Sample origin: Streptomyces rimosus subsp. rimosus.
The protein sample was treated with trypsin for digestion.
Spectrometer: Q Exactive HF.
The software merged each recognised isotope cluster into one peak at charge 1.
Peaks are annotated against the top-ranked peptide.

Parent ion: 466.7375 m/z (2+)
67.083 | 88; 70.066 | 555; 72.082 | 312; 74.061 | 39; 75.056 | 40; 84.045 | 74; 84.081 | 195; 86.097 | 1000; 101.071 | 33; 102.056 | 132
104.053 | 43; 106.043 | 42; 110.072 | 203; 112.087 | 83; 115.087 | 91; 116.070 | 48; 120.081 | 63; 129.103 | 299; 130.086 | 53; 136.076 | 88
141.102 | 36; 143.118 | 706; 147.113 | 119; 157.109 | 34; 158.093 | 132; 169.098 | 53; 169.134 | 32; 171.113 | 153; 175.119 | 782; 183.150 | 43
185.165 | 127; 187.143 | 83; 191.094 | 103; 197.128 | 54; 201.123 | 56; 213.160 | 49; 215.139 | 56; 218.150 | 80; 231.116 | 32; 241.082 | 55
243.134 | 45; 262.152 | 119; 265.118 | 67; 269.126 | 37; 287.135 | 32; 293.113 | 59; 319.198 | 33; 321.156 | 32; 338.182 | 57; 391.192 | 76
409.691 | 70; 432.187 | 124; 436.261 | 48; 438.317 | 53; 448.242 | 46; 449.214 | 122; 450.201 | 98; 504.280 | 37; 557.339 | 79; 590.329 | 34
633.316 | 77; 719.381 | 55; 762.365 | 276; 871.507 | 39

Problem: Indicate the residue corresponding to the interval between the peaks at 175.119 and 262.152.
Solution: The residue matching the gap of 87.033 is serine (S), residue mass 87.032.

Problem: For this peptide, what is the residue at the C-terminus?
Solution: Arginine, R.

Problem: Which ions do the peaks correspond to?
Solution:
86.10,imm L/I
175.12,y(1)
143.12,a(2)
762.37,y(6)
171.11,b(2)
158.09,y(1)-NH3
102.06,imm E
262.15,y(2)
112.09,imm R-NH3
633.32,y(5)
391.19,y(3)
84.05,imm E-H2O
215.14,internal-IE-CO
243.13,internal-IE
504.28,y(4)
157.11,y(1)-H2O

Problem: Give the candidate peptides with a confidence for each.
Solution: GIEELESR (prob. 0.99)

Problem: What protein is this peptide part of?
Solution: Uncharacterized protein (SRIMR7_12960, A0ABY3YYQ9), residues 7 to 14.

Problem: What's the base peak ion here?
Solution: That's imm L/I at m/z 86.097, in other words the immonium ion of leucine or isoleucine.

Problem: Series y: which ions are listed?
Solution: y1, y2, y3, y4, y5 and y6.